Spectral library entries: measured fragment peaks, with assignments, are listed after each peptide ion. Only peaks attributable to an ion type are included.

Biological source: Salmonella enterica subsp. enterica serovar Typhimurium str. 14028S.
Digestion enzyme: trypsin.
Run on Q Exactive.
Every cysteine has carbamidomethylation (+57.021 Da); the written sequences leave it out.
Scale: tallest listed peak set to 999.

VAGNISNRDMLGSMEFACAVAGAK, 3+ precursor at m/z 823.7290
2299.047 <999> [y22]  894.449 <863> [y9]  1023.495 <737> [y10]  747.381 <736> [y8]  2370.081 <697> [y23]
676.344 <503> [y7]  1007.959 <480> [y19++]  1171.594 <439> [b11]  1058.504 <430> [b10]  1298.597 <365> [y13]
1315.658 <347> [b13]  1297.638 <331> [b13-H2O]  346.208 <273> [y4]  1228.617 <255> [b12]  1154.538 <248> [y11]
927.464 <236> [b9]  171.113 <227> [b2]  516.315 <141> [y6]  445.277 <138> [y5]  342.176 <131> [b4]
275.171 <131> [y3]  1575.726 <119> [b15]  1241.573 <112> [y12]  1446.677 <110> [b14]  455.260 <99> [b5]
788.363 <95> [b15++]  228.135 <90> [b3]  1141.531 <76> [y22-NH3++]  1064.510 <73> [y20++]  658.325 <72> [b13++]
888.406 <70> [b17-H2O++]  261.092 <69> [internal-ME]  649.818 <68> [b13-NH3++]  1112.531 <66> [y21-H2O++]  586.299 <64> [b11++]
338.675 <53> [y7++]  1005.471 <52> [y10-H2O]  438.232 <50> [b5-NH3]  243.109 <49> [internal-AGN]  1150.036 <49> [y22++]
614.812 <48> [b12++]  218.150 <43> [y2]  529.757 <41> [b10++]  328.199 <39> [y4-H2O]  348.122 <34> [internal-SME]
Probability: 99%

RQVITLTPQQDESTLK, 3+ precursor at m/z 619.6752
1045.517 <999> [y9]  812.499 <435> [b7]  711.451 <317> [b6]  598.367 <225> [b5]  580.357 <163> [b5-H2O]
820.405 <162> [y7]  784.503 <142> [a7]  1028.497 <126> [y9-NH3]  794.489 <103> [b7-H2O]  683.458 <102> [a6]
948.466 <89> [y8]  692.345 <81> [y6]  931.438 <80> [y8-NH3]  226.119 <80> [internal-PQ]  803.381 <69> [y7-NH3]
1146.562 <66> [y10]  497.320 <58> [b4]  577.319 <51> [y5]  930.453 <40> [y8-H2O]  384.238 <32> [b3]
147.113 <31> [y1]  448.278 <29> [y4]  469.204 <27> [internal-PQQD]  354.176 <26> [internal-PQQ]  693.439 <25> [b6-H2O]
802.390 <23> [y7-H2O]  1019.601 <22> [b9-H2O]  130.087 <19> [y1-NH3]  260.197 <16> [y2]  129.103 <16> [y1-H2O]
891.544 <15> [b8-H2O]  215.139 <15> [internal-IT]  469.327 <14> [a4]  1027.510 <12> [y9-H2O]  187.144 <11> [internal-IT-CO]
Probability: 99%

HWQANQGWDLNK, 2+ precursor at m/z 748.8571
324.147 <999> [b2]  1156.524 <795> [y10-NH3]  296.151 <655> [a2]  110.071 <581> [immonium H]  129.103 <504> [y1-H2O]
1173.569 <475> [y10]  489.265 <441> [y4]  1045.522 <367> [y9]  261.156 <359> [y2]  159.092 <327> [immonium W]
434.195 <294> [b3-H2O]  732.368 <293> [y6]  147.113 <291> [y1]
Probability: 99%